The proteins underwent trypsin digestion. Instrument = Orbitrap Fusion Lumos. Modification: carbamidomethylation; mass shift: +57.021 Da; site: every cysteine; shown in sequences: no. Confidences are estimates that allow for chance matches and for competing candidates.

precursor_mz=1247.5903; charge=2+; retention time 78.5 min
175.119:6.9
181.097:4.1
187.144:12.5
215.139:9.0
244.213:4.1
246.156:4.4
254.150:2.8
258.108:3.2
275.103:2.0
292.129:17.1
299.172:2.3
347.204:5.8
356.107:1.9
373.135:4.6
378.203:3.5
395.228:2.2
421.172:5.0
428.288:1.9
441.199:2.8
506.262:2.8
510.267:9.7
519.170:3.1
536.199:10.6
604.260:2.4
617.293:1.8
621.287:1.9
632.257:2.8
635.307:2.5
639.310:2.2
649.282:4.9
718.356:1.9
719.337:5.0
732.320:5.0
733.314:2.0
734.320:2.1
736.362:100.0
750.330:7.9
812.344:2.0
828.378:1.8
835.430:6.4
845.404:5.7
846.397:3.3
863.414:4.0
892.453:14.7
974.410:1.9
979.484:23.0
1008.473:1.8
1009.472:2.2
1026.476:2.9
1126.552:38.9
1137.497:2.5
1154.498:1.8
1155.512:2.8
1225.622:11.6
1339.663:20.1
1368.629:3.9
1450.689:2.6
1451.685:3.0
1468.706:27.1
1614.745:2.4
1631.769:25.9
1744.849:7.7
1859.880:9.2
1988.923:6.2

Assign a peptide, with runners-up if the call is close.
  TIYQEDLYENVFSGVPEYTAR 99%

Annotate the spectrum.
175.119 is y1; 246.156 is y2; 347.204 is y3; 510.267 is y4; 639.310 is y5; 736.362 is y6; 835.430 is y7; 892.453 is y8; 979.484 is y9; 1126.552 is y10; 1225.622 is y11; 1339.663 is y12; 1468.706 is y13; 1631.769 is y14; 1744.849 is y15; 1859.880 is y16; 1988.923 is y17; 215.139 is b2; 378.203 is b3; 506.262 is b4; 635.307 is b5; 750.330 is b6; 863.414 is b7; 1026.476 is b8; 1155.512 is b9; 1368.629 is b11; 718.356 is y6-H2O; 719.337 is y6-NH3; 1450.689 is y13-H2O; 1451.685 is y13-NH3; 1614.745 is y14-NH3; 617.293 is b5-H2O; 732.320 is b6-H2O; 845.404 is b7-H2O; 1008.473 is b8-H2O; 187.144 is a2; 254.150 is int. GVP; 258.108 is int. QE; 292.129 is int. YQ; 373.135 is int. QED; 421.172 is int. YQE; 536.199 is int. YQED; 1009.472 is b8-H2O M+1

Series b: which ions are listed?
b2, b3, b4, b5, b6, b7, b8, b9 and b11.

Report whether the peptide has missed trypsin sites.
None were missed.

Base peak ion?
m/z 736.362 is assigned as y6, that is, the last 6 residues (PEYTAR), charge 1+.

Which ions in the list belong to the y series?
y1, y2, y3, y4, y5, y6, y7, y8, y9, y10, y11, y12, y13, y14, y15, y16 and y17.